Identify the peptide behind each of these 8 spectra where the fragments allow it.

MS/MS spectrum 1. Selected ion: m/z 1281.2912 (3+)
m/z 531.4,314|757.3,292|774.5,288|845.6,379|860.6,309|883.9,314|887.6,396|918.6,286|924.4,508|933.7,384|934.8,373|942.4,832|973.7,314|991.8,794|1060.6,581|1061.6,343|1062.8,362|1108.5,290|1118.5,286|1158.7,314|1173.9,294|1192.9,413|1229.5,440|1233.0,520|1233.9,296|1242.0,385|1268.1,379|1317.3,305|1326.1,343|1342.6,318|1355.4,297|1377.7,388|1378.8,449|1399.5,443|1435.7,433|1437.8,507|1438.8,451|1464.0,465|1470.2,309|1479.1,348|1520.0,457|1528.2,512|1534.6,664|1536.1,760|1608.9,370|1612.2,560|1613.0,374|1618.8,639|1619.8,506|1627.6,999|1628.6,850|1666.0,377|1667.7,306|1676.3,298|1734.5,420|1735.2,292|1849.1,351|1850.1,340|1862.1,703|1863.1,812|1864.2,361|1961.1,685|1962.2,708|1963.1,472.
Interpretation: ATQQPFDVSAFNASYSDSGLFGIYTISQATAAGDVIK isolated at M+1 (85%)
Backbone bonds with an ion: 11 of 36; From protein: Cytochrome b-c1 complex subunit 2, mitochondrial (UQCRC2, P22695); Location: 316-352; Precursor neutral mass: 3840.852 Da (M+1 peak); Order taken from the database: A1-V8, S9-N12, S14-Y15, S16-I23, Y24-T25, T30-A32, G33-K37
Ion assignments: 531.4 = y_5+, 757.3 = y_8-NH3+, 774.5 = y_8+, 845.6 = y_9+, 887.6 = b_8+, 973.7 = y_10+, 1060.6 = y_11+, 1061.6 = y_11+ M+1, 1108.5 = b_21-H2O++, 1173.9 = y_12+, 1233.0 = y_24++, 1268.1 = y_25++, 1377.7 = b_13+, 1437.8 = y_14+, 1438.8 = y_14+ M+1, 1534.6 = b_29++, 1627.6 = b_15+, 1628.6 = b_15+ M+1

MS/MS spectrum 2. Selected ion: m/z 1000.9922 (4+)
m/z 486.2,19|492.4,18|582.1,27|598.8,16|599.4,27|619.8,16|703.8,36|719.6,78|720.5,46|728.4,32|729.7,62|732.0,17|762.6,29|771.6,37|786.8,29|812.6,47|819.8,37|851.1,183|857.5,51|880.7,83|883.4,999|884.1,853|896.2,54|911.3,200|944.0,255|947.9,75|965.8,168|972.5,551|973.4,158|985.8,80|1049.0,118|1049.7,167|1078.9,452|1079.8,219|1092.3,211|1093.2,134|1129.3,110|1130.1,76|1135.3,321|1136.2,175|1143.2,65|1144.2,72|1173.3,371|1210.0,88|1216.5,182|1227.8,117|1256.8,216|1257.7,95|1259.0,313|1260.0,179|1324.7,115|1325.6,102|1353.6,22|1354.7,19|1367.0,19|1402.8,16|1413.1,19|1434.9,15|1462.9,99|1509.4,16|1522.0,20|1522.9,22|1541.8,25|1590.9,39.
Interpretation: NLEELEEKSTT[Phospho]PPPAEPVSLPQEPPKAFSWASVTSK (35%) / NLEELEEKS[Phospho]TTPPPAEPVSLPQEPPKAFSWASVTSK (25%) / NLEELEEKST[Phospho]TPPPAEPVSLPQEPPKAFSWASVTSK (10%)
Precursor neutral mass: 3999.940 Da
Ion assignments (best match): 486.2 = b_4+, 599.4 = b_5+, 719.6 = y_20+++, 728.4 = b_6+, 762.6 = y_21+++, 851.1 = y_24+++, 857.5 = b_7+, 880.7 = y_16++, 883.4 = y_25+++, 1049.0 = y_29+++, 1078.9 = y_20++, 1135.3 = y_31+++, 1143.2 = y_21++, 1173.3 = b_10+, 1256.8 = b_34+++ or b_11-H3PO4+, 1259.0 = y_34+++, 1324.7 = y_25++, 1353.6 = b_12-H3PO4+

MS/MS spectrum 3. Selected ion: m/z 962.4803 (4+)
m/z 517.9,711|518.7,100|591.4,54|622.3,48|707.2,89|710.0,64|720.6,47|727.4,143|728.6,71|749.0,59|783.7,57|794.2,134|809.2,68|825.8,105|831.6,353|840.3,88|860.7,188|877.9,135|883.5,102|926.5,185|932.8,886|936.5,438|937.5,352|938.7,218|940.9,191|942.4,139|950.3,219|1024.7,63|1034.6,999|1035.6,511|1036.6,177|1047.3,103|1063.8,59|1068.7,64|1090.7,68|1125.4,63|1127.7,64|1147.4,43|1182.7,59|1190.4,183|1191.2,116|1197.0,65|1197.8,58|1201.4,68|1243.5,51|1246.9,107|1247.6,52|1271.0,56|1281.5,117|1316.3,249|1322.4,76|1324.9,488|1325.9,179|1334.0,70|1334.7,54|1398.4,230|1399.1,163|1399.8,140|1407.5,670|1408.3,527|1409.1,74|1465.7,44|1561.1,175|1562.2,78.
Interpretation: FTSSQTQS[Phospho]PTPPKPPSPSFELGLSSFPPLPGAAGNLK (35%) / FTSSQTQSPT[Phospho]PPKPPSPSFELGLSSFPPLPGAAGNLK (10%) / FTSS[Phospho]QTQSPTPPKPPSPSFELGLSSFPPLPGAAGNLK (10%) / FTS[Phospho]SQTQSPTPPKPPSPSFELGLSSFPPLPGAAGNLK (10%)
Precursor neutral mass: 3845.892 Da
Ion assignments (best match): 517.9 = y_11++, 591.4 = y_12++, 727.4 = y_8+, 728.6 = y_8+ M+1, 825.8 = b_16-H3PO4++, 831.6 = b_15++, 840.3 = y_9+, 1034.6 = y_11+, 1035.6 = y_11+ M+1, 1190.4 = b_22++ or y_24++, 1246.9 = b_23++, 1281.5 = b_24-H2O++ or b_24-NH3++, 1324.9 = b_25-H2O++, 1398.4 = b_26-H2O++, 1407.5 = b_26++, 1561.1 = b_29++

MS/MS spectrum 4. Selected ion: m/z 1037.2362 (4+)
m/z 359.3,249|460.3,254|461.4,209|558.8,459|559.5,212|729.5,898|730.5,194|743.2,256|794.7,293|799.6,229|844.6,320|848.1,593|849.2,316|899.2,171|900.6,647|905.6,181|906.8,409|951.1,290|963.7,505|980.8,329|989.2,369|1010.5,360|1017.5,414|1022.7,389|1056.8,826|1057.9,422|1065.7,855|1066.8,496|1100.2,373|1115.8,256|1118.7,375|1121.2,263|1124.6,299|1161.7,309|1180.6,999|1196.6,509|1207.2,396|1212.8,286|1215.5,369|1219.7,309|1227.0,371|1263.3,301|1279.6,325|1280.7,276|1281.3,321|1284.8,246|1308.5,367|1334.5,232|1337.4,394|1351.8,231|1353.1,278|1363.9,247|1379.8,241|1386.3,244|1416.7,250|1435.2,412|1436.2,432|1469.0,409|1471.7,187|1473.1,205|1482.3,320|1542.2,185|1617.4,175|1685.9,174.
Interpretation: [Carbamyl]-GPVYVAC[Carbamidomethyl]QFPISLLQAC[Carbamidomethyl]SGMNDPDFGYSQGNPC[Carbamidomethyl]ILVK (40%)
Precursor neutral mass: 4144.916 Da
Ion assignments: 359.3 = y_3+, 460.3 = b_4+, 559.5 = b_5+, 729.5 = y_6+, 730.5 = y_6+ M+1, 799.6 = y_14++, 848.1 = y_15++, 900.6 = y_8+, 905.6 = y_16++, 1056.8 = y_19++, 1065.7 = b_9+, 1066.8 = b_9+ M+1, 1100.2 = y_20++, 1115.8 = y_10+, 1215.5 = y_22++, 1227.0 = b_22++, 1279.6 = y_23++, 1436.2 = y_26++

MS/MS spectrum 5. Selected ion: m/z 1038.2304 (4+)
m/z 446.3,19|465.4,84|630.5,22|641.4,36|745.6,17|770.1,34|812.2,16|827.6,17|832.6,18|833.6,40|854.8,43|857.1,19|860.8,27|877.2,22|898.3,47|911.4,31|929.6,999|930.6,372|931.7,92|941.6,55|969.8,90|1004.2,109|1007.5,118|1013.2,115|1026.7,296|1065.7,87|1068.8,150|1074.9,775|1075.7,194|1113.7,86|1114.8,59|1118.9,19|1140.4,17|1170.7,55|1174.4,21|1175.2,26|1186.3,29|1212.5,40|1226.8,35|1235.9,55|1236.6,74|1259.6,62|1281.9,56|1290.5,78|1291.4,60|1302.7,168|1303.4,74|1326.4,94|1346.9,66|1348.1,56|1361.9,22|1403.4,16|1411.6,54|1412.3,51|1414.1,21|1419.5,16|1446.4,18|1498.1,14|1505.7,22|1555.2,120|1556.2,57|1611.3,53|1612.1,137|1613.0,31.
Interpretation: TEAGAETRS[Phospho]PGKAEAESDALPDDTVIESEALPSDIAAEAR (45%) / TEAGAETRSPGKAEAES[Phospho]DALPDDTVIESEALPSDIAAEAR (20%) / T[Phospho]EAGAETRSPGKAEAESDALPDDTVIESEALPSDIAAEAR (10%) / TEAGAET[Phospho]RSPGKAEAESDALPDDTVIESEALPSDIAAEAR (5%)
From protein: ATP-dependent RNA helicase DDX24 (DDX24, Q9GZR7); Location: 279-318; Precursor neutral mass: 4148.892 Da
Ion assignments (best match): 465.4 = y_9++, 630.5 = y_6+, 833.6 = b_16++, 911.4 = y_9-H2O+, 929.6 = y_9+, 930.6 = y_9+ M+1, 969.8 = b_19++, 1004.2 = b_30-H3PO4+++, 1007.5 = b_29-H2O+++ or b_29-NH3+++, 1013.2 = b_29+++, 1026.7 = b_20++, 1068.8 = b_31-H2O+++ or b_31-NH3+++, 1074.9 = b_21++, 1113.7 = y_11+, 1114.8 = y_11+ M+1, 1226.8 = b_37-H3PO4+++, 1302.7 = b_38+++, 1346.9 = b_26++, 1505.7 = b_30-H3PO4++, 1555.2 = b_30++

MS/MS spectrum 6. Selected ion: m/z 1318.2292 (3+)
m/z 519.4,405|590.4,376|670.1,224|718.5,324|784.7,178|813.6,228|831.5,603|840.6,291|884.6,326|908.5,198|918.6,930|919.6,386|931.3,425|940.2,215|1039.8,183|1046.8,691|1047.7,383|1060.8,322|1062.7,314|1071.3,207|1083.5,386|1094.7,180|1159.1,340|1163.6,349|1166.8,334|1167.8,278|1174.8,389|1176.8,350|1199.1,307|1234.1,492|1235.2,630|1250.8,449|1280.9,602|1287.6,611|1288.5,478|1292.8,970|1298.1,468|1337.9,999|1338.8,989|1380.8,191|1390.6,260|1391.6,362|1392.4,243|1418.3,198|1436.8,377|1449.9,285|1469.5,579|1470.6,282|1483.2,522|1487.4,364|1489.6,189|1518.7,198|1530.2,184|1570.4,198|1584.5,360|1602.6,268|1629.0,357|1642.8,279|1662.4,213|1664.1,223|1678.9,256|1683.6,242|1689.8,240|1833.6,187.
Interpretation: GGSS[Phospho]DLSDEDEDAEDSSANIITDLVYQGASLQAQTDR (30%) / GGS[Phospho]SDLSDEDEDAEDSSANIITDLVYQGASLQAQTDR (30%) / GGSSDLS[Phospho]DEDEDAEDSSANIITDLVYQGASLQAQTDR (25%)
Precursor neutral mass: 3951.666 Da
Ion assignments (best match): 519.4 = y_4+, 590.4 = y_5+, 718.5 = y_6+, 813.6 = y_7-H2O+, 831.5 = y_7+, 918.6 = y_8+, 919.6 = y_8+ M+1, 940.2 = y_17++, 1046.8 = y_10+, 1047.7 = y_10+ M+1, 1094.7 = b_21++, 1174.8 = y_11+, 1234.1 = y_23++, 1287.6 = b_12+, 1288.5 = b_12+ M+1, 1298.1 = y_24++, 1337.9 = y_12+, 1338.8 = y_12+ M+1, 1391.6 = y_26++, 1436.8 = y_13+, 1469.5 = b_29-H3PO4++ or b_14-H2O+, 1602.6 = b_15+, 1678.9 = y_31++, 1689.8 = b_16+

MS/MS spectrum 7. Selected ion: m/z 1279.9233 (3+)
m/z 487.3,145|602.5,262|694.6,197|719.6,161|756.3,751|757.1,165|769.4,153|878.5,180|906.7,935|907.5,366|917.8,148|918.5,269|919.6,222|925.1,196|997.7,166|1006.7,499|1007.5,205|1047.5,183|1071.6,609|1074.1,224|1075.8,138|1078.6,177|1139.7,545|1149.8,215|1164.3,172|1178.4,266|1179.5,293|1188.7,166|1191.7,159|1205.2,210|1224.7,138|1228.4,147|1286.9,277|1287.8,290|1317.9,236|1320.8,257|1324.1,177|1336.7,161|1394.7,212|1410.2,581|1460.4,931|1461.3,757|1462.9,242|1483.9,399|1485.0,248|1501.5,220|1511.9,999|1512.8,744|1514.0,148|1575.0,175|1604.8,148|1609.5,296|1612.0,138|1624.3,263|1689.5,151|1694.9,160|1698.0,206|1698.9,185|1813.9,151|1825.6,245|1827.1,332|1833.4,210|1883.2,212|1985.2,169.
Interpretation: IYEGQVEVTGDEYNVESIDGQ[Deamidated]PGAFTC[Carbamidomethyl]YLDAGLAR (75%) / IYEGQVEVTGDEYN[Deamidated]VESIDGQPGAFTC[Carbamidomethyl]YLDAGLAR (15%)
From protein: Large ribosomal subunit protein uL18 (RPL5, P46777); Location: 118-152; Precursor neutral mass: 3836.748 Da
Ion assignments (best match): 487.3 = y_5+, 602.5 = y_6+, 918.5 = b_8+, 1139.7 = y_10+, 1164.3 = b_21++, 1178.4 = y_22++, 1191.7 = b_11+, 1286.9 = y_11+, 1320.8 = b_12+, 1410.2 = y_26++, 1483.9 = b_13+, 1485.0 = b_13+ M+1, 1501.5 = y_28-H2O++, 1511.9 = y_14+, 1512.8 = y_14+ M+1, 1575.0 = y_29++, 1624.3 = y_30++, 1698.0 = y_16+, 1698.9 = y_16+ M+1

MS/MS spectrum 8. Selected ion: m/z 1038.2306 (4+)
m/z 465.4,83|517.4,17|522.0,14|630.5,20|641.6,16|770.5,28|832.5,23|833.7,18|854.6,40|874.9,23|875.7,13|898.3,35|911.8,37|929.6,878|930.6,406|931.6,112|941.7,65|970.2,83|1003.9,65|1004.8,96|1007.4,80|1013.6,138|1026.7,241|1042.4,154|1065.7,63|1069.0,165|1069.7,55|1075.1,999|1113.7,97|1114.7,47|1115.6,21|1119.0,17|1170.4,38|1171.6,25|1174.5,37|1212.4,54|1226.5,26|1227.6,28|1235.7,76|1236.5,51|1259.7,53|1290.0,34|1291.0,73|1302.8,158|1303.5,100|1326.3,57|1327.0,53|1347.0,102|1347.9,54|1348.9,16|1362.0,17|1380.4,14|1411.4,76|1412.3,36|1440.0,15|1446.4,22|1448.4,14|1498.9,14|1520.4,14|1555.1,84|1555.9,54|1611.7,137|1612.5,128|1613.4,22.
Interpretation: TEAGAETRS[Phospho]PGKAEAESDALPDDTVIESEALPSDIAAEAR (35%) / TEAGAETRSPGKAEAES[Phospho]DALPDDTVIESEALPSDIAAEAR (20%) / T[Phospho]EAGAETRSPGKAEAESDALPDDTVIESEALPSDIAAEAR (10%) / TEAGAET[Phospho]RSPGKAEAESDALPDDTVIESEALPSDIAAEAR (5%)
Precursor neutral mass: 4148.893 Da
Ion assignments (best match): 465.4 = y_9++, 517.4 = y_5+, 630.5 = y_6+, 832.5 = y_8+, 929.6 = y_9+, 930.6 = y_9+ M+1, 970.2 = b_19++ or b_28+++, 1026.7 = b_20++, 1042.4 = y_10+, 1069.0 = b_31-H2O+++ or b_31-NH3+++, 1075.1 = b_21++, 1113.7 = y_11+, 1114.7 = y_11+ M+1, 1347.0 = b_26++, 1411.4 = b_27++, 1555.1 = b_30++, 1611.7 = b_31++

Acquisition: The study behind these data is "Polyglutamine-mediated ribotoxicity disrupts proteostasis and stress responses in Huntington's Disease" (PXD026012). Organisms in this study: Homo sapiens and Mus musculus. The protease used was trypsin. MS2 resolution: low (0.5 m/z tolerance).